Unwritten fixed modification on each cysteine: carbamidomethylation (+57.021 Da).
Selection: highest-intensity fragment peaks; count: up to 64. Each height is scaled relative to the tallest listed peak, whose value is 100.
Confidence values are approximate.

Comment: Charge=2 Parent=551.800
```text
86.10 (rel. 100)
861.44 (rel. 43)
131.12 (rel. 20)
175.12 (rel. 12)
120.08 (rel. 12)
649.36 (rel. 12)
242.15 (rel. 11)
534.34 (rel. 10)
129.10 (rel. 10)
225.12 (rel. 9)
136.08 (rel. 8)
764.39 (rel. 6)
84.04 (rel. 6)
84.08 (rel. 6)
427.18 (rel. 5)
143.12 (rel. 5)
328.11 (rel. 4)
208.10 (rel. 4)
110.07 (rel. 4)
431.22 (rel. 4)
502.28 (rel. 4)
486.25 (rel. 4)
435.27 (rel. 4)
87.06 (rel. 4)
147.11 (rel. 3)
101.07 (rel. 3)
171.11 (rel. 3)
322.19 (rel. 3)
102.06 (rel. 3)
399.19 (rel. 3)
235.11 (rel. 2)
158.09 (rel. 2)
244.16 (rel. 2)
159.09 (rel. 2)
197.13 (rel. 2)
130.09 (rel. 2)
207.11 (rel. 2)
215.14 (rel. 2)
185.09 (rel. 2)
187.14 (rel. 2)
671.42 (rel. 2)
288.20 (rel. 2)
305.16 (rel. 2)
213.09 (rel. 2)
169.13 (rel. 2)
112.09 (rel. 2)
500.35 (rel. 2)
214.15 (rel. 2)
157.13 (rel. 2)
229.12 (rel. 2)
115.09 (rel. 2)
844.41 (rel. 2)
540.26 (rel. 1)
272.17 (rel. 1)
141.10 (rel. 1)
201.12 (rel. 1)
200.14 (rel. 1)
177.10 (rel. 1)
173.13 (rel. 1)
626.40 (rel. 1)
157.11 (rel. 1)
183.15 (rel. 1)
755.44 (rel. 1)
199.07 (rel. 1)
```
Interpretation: IQPDDVIFR
Estimated confidence: almost certain, 99%
PTMs: none | Monoisotopic mass: 1101.5819 Da | Bonds covered: 7 of 8 | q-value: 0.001 | Source protein: Uncharacterized protein (PTTT1_LOCUS3118, A0A8J9TDB0) | Location: 178-186 | Organism: Phaeodactylum tricornutum | Observed mass: 1101.585 Da
Fragment annotation: 84.04 imm. Q-NH3, 86.10 imm. L/I, 101.07 imm. Q, 112.09 imm. R-NH3, 120.08 imm. F, 157.11 y1-H2O, 158.09 y1-NH3, 175.12 y1, 185.09 PD-CO internal, 213.09 PD internal, 214.15 a2, 225.12 b2-NH3, 242.15 b2, 305.16 y2-NH3, 322.19 y2, 328.11 PDD internal, 427.18 PDDV internal, 431.22 y7²⁺, 435.27 y3, 486.25 y8-H2O²⁺, 534.34 y4, 540.26 PDDVI internal, 649.36 y5, 764.39 y6, 844.41 y7-NH3, 861.44 y7

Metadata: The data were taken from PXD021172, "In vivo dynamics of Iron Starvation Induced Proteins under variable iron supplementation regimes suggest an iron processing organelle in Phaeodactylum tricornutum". The sample was sourced from Phaeodactylum tricornutum. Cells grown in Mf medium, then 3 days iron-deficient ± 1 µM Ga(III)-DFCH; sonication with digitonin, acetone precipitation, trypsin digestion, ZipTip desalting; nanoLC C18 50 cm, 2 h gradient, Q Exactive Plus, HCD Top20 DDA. Sample details: material: cells. Proteolysis was carried out with trypsin. These spectra were measured on Q Exactive Plus.